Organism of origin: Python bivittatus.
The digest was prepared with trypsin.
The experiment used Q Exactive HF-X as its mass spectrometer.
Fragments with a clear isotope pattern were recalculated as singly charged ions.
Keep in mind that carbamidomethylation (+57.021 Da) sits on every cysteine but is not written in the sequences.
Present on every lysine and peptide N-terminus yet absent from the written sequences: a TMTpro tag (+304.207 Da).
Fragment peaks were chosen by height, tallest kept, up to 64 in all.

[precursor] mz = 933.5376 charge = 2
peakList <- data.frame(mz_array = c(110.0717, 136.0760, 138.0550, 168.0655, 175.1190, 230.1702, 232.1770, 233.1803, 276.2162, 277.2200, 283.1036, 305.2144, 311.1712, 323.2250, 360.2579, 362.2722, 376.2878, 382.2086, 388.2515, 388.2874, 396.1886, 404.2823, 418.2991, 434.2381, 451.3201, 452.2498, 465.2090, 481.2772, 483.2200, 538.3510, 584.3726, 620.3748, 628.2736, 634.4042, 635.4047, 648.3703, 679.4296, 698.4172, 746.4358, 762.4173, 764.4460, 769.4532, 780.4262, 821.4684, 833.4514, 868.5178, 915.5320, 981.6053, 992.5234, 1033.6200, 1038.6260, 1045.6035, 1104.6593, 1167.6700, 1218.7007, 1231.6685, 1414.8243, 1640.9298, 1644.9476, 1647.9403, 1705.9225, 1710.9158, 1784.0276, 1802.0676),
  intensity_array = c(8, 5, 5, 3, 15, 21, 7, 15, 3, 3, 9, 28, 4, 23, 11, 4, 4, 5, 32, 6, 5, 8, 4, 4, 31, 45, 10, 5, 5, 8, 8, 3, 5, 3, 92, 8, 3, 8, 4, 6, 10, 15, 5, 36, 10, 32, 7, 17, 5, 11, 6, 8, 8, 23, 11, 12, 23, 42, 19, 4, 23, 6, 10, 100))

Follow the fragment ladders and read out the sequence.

The precursor at m/z 933.5376, charge 2+, has a neutral mass of 1865.061 Da.

In the y series, reading runs from the C-terminus and begins at water plus a proton (19.018):
y1 451.3201: +432.3023 = K(+304.21)
y2 538.3510: +87.0309 = S
y3 635.4047: +97.0537 = P
y4 764.4460: +129.0413 = E
y5 821.4684: +57.0224 = G
y7 1033.6200: +212.1516 = tentatively L/I + V, order unknown
y8 1104.6593: +71.0393 = A
y9 1218.7007: +114.0414 = N
y11 1414.8243: +196.1236 = tentatively P + V, order unknown
Remainder from the last y ion to MH+: 451.24 = M(+15.99) with the terminal +304.21

b-ion series, N-terminus onward, starting at 1.007 (a proton):
b1 452.2498: +451.2425 = M(+15.99) with the terminal +304.21
b3 648.3703: +196.1205 = tentatively P + V, order unknown
b4 762.4173: +114.0470 = N
b5 833.4514: +71.0341 = A
b7 1045.6035: +212.1521 = tentatively L/I + V, order unknown
b? 1231.6685: +186.0650 = tentatively W, or A + D, or E + G, order unknown
From the final b ion to the full peptide (MH+, water subtracted): 616.39 = an unassigned stretch

What the steps support is M(ox)(196.1205 Da)NA(212.1521 Da)GEPSK; they leave the rest open.

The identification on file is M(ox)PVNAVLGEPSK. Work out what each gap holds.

196.1205: PV, 196.121 by calculation
212.1521: VL, 212.152 by calculation
Calculated mass 1865.058 Da; observed 1865.061 Da.

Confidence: near certain, 99%
Annotation:
451.32: y1
538.35: y2
635.40: y3
764.45: y4
821.47: y5
1033.62: y7
1104.66: y8
1218.70: y9
1414.82: y11
452.25: b1
648.37: b3
762.42: b4
833.45: b5
1045.60: b7
1231.67: b9
746.44: y4-H2O
584.37: b3-CH4SO
698.42: b4-CH4SO
769.45: b5-CH4SO
868.52: b6-CH4SO
981.61: b7-CH4SO
1038.63: b8-CH4SO
1167.67: b9-CH4SO
620.37: a3
311.17: internal PVN
382.21: internal PVNA
481.28: internal PVNAV
305.21: intact tag